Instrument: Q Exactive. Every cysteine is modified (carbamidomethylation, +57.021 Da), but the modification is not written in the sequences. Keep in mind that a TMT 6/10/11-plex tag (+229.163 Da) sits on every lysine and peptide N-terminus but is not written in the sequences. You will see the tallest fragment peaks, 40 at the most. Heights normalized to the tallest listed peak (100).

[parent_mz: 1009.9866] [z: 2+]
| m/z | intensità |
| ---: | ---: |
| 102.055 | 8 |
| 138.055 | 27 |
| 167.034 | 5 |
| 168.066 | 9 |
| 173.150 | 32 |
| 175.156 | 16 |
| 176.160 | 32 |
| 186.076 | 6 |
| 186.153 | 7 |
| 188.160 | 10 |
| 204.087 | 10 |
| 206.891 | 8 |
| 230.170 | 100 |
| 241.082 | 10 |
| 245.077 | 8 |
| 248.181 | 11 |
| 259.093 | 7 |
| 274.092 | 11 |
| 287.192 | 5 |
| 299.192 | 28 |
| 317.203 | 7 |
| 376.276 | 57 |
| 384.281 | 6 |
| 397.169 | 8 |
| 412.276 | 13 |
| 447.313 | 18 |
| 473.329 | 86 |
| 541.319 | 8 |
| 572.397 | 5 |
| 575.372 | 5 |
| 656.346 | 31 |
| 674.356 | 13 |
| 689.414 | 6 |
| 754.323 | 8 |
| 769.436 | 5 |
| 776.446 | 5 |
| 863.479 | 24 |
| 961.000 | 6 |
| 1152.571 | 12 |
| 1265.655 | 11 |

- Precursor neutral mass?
  Mass (neutral) 2017.959 Da, computed as (m/z − 1.00728) × 2.

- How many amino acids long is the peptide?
  14 residues.

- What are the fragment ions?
  376.276 y1 +K
447.313 y2 +A
575.372 y3 +Q
689.414 y4 +N
776.446 y5 +S
863.479 y6 +S
1152.571 y9 +SSD
1265.655 y10 +I
397.169 b1 +S[Phospho]
754.323 b4 +LED
412.276 b2-H3PO4
541.319 b3-H3PO4
656.346 b4-H3PO4
769.436 b5-H3PO4
961.000 precursor-H3PO4 2+
102.055 E immonium
230.170 tag ion

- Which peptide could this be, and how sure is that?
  {"S[Phospho]LEDISSDSSNQAK": "99%"}

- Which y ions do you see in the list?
  y1, y2, y3, y4, y5, y6, y9 and y10.

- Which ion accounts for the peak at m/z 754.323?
  m/z 754.323: b4, the first 4 residues (SLED), charge 1+.

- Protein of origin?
  Synaptotagmin-like protein 2 (SYTL2, Q9HCH5), residues 511 to 524.

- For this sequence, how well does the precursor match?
  Theory gives m/z 1009.9878; the error is then -1.2 ppm.